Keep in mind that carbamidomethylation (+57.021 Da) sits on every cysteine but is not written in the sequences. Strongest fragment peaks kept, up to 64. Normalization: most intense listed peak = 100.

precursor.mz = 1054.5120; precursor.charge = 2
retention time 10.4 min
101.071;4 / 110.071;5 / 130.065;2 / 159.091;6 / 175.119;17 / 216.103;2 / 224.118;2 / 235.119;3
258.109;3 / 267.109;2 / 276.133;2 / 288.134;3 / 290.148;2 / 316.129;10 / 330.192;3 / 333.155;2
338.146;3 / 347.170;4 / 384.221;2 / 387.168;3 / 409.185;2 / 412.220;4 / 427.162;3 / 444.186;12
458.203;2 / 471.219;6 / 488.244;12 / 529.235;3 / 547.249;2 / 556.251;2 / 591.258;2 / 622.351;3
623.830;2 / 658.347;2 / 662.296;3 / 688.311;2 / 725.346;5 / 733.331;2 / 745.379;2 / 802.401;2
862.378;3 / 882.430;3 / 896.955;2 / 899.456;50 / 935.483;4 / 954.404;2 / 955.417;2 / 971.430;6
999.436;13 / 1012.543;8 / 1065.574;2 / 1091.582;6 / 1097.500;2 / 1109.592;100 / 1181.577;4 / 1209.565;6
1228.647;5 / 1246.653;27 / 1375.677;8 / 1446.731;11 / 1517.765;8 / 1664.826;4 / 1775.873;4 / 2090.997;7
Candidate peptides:
* WEQFAAEHPLPGSGLPTDR (0.99)
Molecular formula: C95H138N26O29
Mass error: -1.4 ppm
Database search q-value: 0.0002
Precursor neutral mass: 2107.009 Da
Residues whose order the peaks leave open: W1-E2, G14-L15, P16-T17
Explained peaks:
- y11+, 1109.592
- y9+, 899.456
- y12+, 1246.653
- y1+, 175.119
- b8+, 999.436
- b3+, 444.186
- y4+, 488.244
- y14+, 1446.731
- b2+, 316.129
- y13+, 1375.677
- y10+, 1012.543
- y15+, 1517.765
- a8+, 971.430
- y4-NH3+, 471.219
- imm(W), 159.091
- y11-H2O+, 1091.582
- b10+, 1209.565
- y12-H2O+, 1228.647
- imm(H), 110.071
- y17-NH3+, 1775.873
- a10+, 1181.577
- y16+, 1664.826
- internal PGSGL, 412.220
- internal QFA, 347.170
- imm(Q), 101.071
- y9-NH3+, 882.430
- b7+, 862.378
- b3-NH3+, 427.162
- internal HP, 235.119
- internal AEH, 338.146
- a2+, 288.134
- internal EQ, 258.109
- b5+, 662.296
- b4+, 591.258
- y8+, 802.401
- internal QF, 276.133
- y12++, 623.830
- y7+, 745.379
- y6+, 658.347
- b6+, 733.331
- internal AAEH, 409.185
- y17++, 896.955
- y2+, 290.148
- internal EH, 267.109

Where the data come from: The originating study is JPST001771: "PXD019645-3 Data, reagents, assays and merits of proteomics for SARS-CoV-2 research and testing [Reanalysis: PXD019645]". Cell lysates digested, peptides fractionated into many fractions (possibly stable isotope labelled), analysed by LC-MS/MS on an Orbitrap Fusion Lumos; reanalysed with MaxQuant. Sample details: material: cells. Cleaved with trypsin. Data acquired on Orbitrap Fusion Lumos.